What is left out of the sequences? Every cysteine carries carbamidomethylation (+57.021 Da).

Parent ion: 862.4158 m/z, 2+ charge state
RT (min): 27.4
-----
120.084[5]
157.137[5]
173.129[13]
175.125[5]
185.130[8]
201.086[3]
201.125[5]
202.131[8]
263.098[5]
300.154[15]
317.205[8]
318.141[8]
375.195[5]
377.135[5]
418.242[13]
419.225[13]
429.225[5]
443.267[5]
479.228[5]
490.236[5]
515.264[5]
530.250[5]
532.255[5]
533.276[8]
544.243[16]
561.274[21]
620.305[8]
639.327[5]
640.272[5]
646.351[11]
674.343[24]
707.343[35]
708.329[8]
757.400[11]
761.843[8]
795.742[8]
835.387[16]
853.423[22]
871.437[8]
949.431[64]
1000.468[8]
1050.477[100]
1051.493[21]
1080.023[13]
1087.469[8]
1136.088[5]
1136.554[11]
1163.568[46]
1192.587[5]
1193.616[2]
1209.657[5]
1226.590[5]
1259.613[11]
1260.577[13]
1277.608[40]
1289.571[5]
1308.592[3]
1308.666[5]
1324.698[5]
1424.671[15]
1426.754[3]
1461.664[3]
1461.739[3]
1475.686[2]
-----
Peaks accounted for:
y4	418.24
y5 +D	533.28
y6 +S	620.31
y7 +S	707.34
y8 +Q	835.39
y9 +N	949.43
y10 +T	1050.48
y11 +L	1163.57
y12 +N	1277.61
y13 +F	1424.67
b2 +IA	185.13
b3 +D	300.15
b5 +FN	561.27
b6 +L	674.34
y5-H2O	515.26
y12-H2O	1259.61
y12-NH3	1260.58
y14-NH3(2+)	761.84
b5-NH3	544.24
b7-H2O	757.40
b8-H2O	871.44
b9-NH3	1000.47
b12-NH3	1289.57
b14-NH3	1461.66
prec-H2O(2+)	853.42
immonium F	120.08
Potential peptides: {"IADFNLTNQSSDTAAR": 0.99}
Calculated monoisotopic mass: 1722.8173 Da; Intensity explained: 68%

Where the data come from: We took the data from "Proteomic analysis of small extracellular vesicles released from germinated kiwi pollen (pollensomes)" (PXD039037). The sample material stems from Actinidia chinensis. The proteins underwent trypsin digestion. Spectra were acquired on TripleTOF 6600.